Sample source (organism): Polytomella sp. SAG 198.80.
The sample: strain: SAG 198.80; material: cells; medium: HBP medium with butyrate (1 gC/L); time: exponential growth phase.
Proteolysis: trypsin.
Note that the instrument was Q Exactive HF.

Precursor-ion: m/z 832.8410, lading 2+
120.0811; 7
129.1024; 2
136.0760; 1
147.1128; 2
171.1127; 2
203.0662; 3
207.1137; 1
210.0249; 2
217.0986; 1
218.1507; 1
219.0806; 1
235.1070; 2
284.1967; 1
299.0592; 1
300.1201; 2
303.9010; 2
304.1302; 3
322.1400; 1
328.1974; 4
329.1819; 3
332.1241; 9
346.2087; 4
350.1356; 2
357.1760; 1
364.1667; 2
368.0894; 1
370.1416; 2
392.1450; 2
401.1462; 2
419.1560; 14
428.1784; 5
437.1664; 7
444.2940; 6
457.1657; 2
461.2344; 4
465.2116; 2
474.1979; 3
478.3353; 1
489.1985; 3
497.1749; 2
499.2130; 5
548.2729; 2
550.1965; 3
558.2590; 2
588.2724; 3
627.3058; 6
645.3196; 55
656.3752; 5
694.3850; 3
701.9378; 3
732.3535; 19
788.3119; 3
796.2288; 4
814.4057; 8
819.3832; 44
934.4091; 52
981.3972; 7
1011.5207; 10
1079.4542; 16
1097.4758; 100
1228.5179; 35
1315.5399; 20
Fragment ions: 120.0811 immonium F | 129.1024 y1-H2O | 136.0760 immonium Y | 147.1128 y1 | 203.0662 b2 | 207.1137 SF-CO internal | 217.0986 SF-H2O internal | 218.1507 y2 | 219.0806 SM internal | 235.1070 SF internal | 300.1201 PSD internal | 322.1400 a3 | 328.1974 y3-H2O | 329.1819 y3-NH3 | 332.1241 b3-H2O | 346.2087 y3 | 350.1356 b3 | 419.1560 b4-H2O | 428.1784 PSDQ internal | 437.1664 b4 | 461.2344 y4 | 499.2130 PSDQA internal | 548.2729 y5 | 550.1965 b5-H2O | 627.3058 y6-H2O | 645.3196 y6 | 732.3535 y7 | 819.3832 y8 | 934.4091 y9 | 1079.4542 y10-H2O | 1097.4758 y10 | 1228.5179 y11 | 1315.5399 y12
Assignment: DSFSMYDSSPSDQAK
How sure: 0.99
Error: +0.2 ppm | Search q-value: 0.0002 | Protein: Protein FAM136A (PPAR00522_LOCUS8518, A0A7S0UU73) | Residues: 93-107 | Observed mass: 1663.667 Da